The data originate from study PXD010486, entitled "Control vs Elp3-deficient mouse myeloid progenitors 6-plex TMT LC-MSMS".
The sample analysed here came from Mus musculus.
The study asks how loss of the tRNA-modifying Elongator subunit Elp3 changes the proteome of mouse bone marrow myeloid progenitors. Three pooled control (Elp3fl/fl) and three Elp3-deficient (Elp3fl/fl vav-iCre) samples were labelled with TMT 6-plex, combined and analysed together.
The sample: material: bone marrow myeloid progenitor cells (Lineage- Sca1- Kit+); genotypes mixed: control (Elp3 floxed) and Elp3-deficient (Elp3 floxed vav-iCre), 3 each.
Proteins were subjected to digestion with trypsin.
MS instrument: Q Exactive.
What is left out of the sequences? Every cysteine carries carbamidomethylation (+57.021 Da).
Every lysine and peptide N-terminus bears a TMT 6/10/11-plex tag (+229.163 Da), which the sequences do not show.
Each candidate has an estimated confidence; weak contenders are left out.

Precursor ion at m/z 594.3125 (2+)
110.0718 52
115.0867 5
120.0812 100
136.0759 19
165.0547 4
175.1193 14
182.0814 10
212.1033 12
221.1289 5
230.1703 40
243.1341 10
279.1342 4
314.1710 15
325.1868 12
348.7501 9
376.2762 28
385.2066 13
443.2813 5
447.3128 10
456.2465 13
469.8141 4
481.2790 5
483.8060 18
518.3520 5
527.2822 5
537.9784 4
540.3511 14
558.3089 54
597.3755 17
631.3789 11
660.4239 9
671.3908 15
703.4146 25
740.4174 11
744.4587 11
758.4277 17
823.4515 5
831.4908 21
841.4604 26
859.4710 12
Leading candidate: NVDLSTFY
Confidence: almost certain, 99%
PTMs: only the fixed ones | Elemental formula: C52[13C]4H83N10[15N]O17
Explained peaks:
y1: 182.0814
b2: 443.2813
b3: 558.3089
b4: 671.3908
b5: 758.4277
b6: 859.4710
b5-H2O: 740.4174
b6-H2O: 841.4604
imm(F): 120.0812
imm(Y): 136.0759
whole tag: 230.1703